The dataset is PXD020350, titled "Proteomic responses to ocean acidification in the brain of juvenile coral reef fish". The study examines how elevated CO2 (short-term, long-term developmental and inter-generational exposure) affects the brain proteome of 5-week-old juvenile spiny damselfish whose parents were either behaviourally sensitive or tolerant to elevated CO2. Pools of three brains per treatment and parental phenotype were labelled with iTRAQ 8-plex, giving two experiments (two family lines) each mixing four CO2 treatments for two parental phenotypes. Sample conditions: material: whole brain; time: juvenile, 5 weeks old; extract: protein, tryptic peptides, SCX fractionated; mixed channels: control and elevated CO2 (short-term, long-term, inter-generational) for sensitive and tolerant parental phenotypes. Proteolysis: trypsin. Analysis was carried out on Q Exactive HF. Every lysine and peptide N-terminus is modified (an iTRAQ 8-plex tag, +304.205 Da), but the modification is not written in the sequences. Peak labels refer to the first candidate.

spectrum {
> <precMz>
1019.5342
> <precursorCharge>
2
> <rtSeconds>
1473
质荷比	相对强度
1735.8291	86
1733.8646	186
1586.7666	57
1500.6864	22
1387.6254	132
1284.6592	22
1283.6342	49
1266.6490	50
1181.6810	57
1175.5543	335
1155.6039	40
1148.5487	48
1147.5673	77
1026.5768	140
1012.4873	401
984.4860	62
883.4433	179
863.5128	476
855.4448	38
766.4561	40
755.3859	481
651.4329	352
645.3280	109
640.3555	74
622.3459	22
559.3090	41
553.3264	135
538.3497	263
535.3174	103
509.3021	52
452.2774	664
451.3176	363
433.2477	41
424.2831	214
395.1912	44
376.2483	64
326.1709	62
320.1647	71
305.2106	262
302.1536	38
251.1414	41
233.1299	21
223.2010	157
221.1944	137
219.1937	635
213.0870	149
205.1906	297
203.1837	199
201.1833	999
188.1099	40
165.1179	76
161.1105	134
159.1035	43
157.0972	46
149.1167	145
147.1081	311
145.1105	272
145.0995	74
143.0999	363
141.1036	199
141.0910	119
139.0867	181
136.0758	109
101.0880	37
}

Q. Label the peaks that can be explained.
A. 136.0758 is imm. Y | 213.0870 is int(PD) | 305.2106 is cleaved tag | 326.1709 is int(PDL) | 424.2831 is a1 | 451.3176 is y1 | 452.2774 is b1 | 535.3174 is b2-H2O | 538.3497 is y2 | 553.3264 is b2 | 622.3459 is b3-H2O | 640.3555 is b3 | 651.4329 is y3 | 755.3859 is b4 | 766.4561 is y4 | 855.4448 is a5 | 863.5128 is y5 | 883.4433 is b5 | 984.4860 is a6 | 1012.4873 is b6 | 1026.5768 is y6 | 1155.6039 is y7 | 1175.5543 is b7 | 1266.6490 is y8-NH3 | 1387.6254 is b9 | 1586.7666 is y11

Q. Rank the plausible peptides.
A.
#1 FTSDQEYPDLSK (99%)